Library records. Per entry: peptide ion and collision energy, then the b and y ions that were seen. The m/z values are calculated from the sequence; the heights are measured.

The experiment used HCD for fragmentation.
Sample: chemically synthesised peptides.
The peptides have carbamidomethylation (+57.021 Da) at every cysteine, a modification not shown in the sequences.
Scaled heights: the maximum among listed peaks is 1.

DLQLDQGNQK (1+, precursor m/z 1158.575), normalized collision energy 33
229.118=0.250 = b2
275.171=0.160 = y2
357.177=1.000 = b3
389.214=0.240 = y3
446.236=0.810 = y4
470.261=0.220 = b4
574.294=0.590 = y5
585.288=0.150 = b5
689.321=0.650 = y6
713.346=0.090 = b6
770.368=0.130 = b7
802.405=0.320 = y7
884.411=0.090 = b8
930.464=0.110 = y8

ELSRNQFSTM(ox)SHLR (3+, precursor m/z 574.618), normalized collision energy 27
175.119=0.261 = y1
213.135=0.043 = y3^2
243.134=0.087 = b2
256.651=0.087 = y4^2
288.203=0.174 = y2
330.166=0.130 = b3
364.688=0.174 = b6^2
380.692=0.261 = y6^2
425.262=0.174 = y3
438.222=0.130 = b7^2
481.738=0.087 = b8^2
497.742=0.130 = y8^2
512.294=0.478 = y4
600.310=0.087 = b5
618.793=0.043 = y10^2
659.329=0.435 = y5
717.825=0.087 = b12^2
728.369=0.391 = b6
740.360=1.000 = y12^2
760.377=0.391 = y6
796.902=0.087 = y13^2
847.409=0.565 = y7
875.437=0.174 = b7
962.469=0.130 = b8
994.477=0.130 = y8
1063.517=0.130 = b9

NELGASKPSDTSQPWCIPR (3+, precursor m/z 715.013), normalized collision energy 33
175.119=0.120 = y1
244.093=0.410 = b2
272.172=0.170 = y2
357.177=0.130 = b3
385.256=0.070 = y3
414.713=0.170 = y6^2
545.286=0.230 = y4
722.338=0.050 = y12^2
731.366=0.210 = y5
786.385=0.040 = y13^2
828.419=1.000 = y6
829.901=0.040 = y14^2
884.447=0.040 = b9
893.931=0.100 = y16^2
950.473=0.080 = y17^2
956.477=0.050 = y7
1043.509=0.040 = y8
1144.557=0.100 = y9
1187.554=0.030 = b12
1259.584=0.030 = y10
1315.612=0.040 = b13
1443.669=0.320 = y12

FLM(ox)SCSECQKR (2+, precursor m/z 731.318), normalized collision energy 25
408.195=0.167 = b3
601.242=1.000 = y9^2
657.784=0.333 = y10^2
807.378=0.167 = y6
1054.440=0.500 = y8

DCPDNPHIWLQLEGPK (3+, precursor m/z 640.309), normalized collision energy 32
147.113=0.040 = y1
244.166=0.090 = y2
276.065=0.380 = b2
301.187=0.270 = y3
430.230=0.080 = y4
543.314=0.070 = y5
610.843=0.200 = y10^2
659.369=0.240 = y11^2
671.372=0.100 = y6
716.391=0.080 = y12^2
773.904=0.120 = y13^2
784.456=0.120 = y7
822.431=1.000 = y14^2
970.536=0.430 = y8
1083.620=0.180 = y9
1220.679=0.070 = y10
1317.731=0.100 = y11

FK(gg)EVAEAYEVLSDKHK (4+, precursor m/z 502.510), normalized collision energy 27
147.113=0.140 = y1
243.141=0.030 = y6^3
260.132=0.020 = b3^2
284.172=0.100 = y2
345.184=0.080 = b5^2
364.208=0.060 = y6^2
373.533=0.120 = y9^3
390.214=0.060 = b2
397.212=0.030 = y10^3
409.706=0.100 = b6^2
412.267=0.080 = y3
413.743=0.140 = y7^2
440.226=0.020 = y11^3
463.905=0.040 = y12^3
478.264=0.340 = y8^2
496.928=0.040 = y13^3
519.256=0.240 = b3
559.796=0.710 = y9^2
595.314=1.000 = y10^2
614.326=0.250 = y5
618.325=0.490 = b4
620.976=0.050 = b15^3
659.836=0.740 = y11^2
689.362=0.460 = b5
695.354=0.490 = y12^2
697.354=0.060 = b11^2
727.410=0.330 = y6
744.888=0.040 = y13^2
809.410=0.040 = y14^2
818.404=0.260 = b6
826.478=0.190 = y7
889.441=0.110 = b7
955.521=0.100 = y8

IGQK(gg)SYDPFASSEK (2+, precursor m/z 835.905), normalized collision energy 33
147.113=0.090 = y1
171.113=0.040 = b2
276.155=0.050 = y2
299.171=0.100 = b3
363.187=0.150 = y3
450.219=0.290 = y4
521.257=0.190 = y5
541.309=0.100 = b4
628.341=0.040 = b5
668.325=0.060 = y6
686.823=0.080 = y11^2
765.378=1.000 = y7
779.363=0.060 = y13^2
791.405=0.030 = b6
880.405=0.230 = y8
906.432=0.080 = b7
1043.468=0.230 = y9
1130.500=0.610 = y10
1221.590=0.020 = b10
1372.638=0.130 = y11

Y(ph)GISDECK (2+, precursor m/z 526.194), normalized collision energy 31
147.113=0.110 = y1
301.058=0.140 = b2
307.143=0.230 = y2
376.168=0.020 = y6^2
414.142=0.040 = b3
436.186=0.090 = y3
501.174=0.030 = b4
551.213=0.200 = y4
638.245=1.000 = y5
751.329=0.160 = y6
808.351=0.240 = y7

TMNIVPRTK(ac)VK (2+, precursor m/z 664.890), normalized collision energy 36
147.113=0.340 = y1
233.095=0.350 = b2
246.181=0.060 = y2
347.138=0.480 = b3
385.748=0.020 = y6^2
435.282=0.030 = y7^2
460.222=0.100 = b4
491.824=0.020 = y8^2
517.334=0.020 = y4
548.846=0.110 = y9^2
614.366=0.070 = y10^2
673.436=0.030 = y5
770.488=1.000 = y6
869.557=0.580 = y7
982.641=0.240 = y8
1083.598=0.030 = b9
1096.684=0.550 = y9

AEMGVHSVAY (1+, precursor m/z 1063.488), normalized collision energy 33
201.087=0.090 = b2
253.118=0.080 = y2
389.149=0.310 = b4
488.217=0.150 = b5
576.278=0.720 = y5
625.276=0.950 = b6
712.308=1.000 = b7
811.377=0.480 = b8
863.408=0.120 = y8
882.414=0.450 = b9

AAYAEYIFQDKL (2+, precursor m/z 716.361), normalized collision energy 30
143.081=0.200 = b2
260.197=0.230 = y2
306.145=0.830 = b3
375.224=0.320 = y3
377.182=0.300 = b4
503.282=0.260 = y4
506.225=0.230 = b5
650.351=1.000 = y5
669.288=0.110 = b6
763.435=0.470 = y6
782.372=0.060 = b7
926.498=0.780 = y7
1055.541=0.780 = y8
1057.499=0.140 = b9
1126.578=0.710 = y9
1289.641=0.210 = y10

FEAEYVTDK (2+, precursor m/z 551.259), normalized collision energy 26
147.113=0.020 = y1
262.140=0.030 = y2
277.118=0.530 = b2
348.155=0.080 = b3
363.187=0.100 = y3
462.256=0.060 = y4
477.198=0.030 = b4
625.319=0.150 = y5
754.362=0.150 = y6
825.399=1.000 = y7
954.441=0.160 = y8

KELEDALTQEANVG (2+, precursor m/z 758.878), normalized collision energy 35
175.108=0.390 = y2
258.145=0.140 = b2
289.151=0.090 = y3
371.229=0.210 = b3
400.213=0.080 = b7^2
450.737=0.240 = b8^2
500.271=0.220 = b4
514.767=0.110 = b9^2
579.288=0.440 = b10^2
614.806=0.050 = b11^2
615.298=0.330 = b5
617.289=0.030 = y6
671.828=0.030 = b12^2
686.336=0.540 = b6
721.362=0.150 = b13^2
799.420=1.000 = b7
900.467=0.430 = b8
1028.526=0.310 = b9
1157.568=0.220 = b10
1228.606=0.170 = b11
1342.649=0.130 = b12

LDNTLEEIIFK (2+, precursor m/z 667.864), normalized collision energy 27
147.113=0.170 = y1
229.118=0.510 = b2
294.181=0.440 = y2
343.161=0.200 = b3
407.265=0.260 = y3
444.209=0.260 = b4
496.787=0.010 = y8^2
520.349=0.160 = y4
553.808=0.070 = y9^2
557.293=0.080 = b5
649.392=0.270 = y5
686.336=0.020 = b6
778.435=1.000 = y6
815.378=0.060 = b7
891.519=0.820 = y7
928.462=0.060 = b8
992.566=0.370 = y8
1041.546=0.030 = b9
1106.609=0.480 = y9
1221.636=0.350 = y10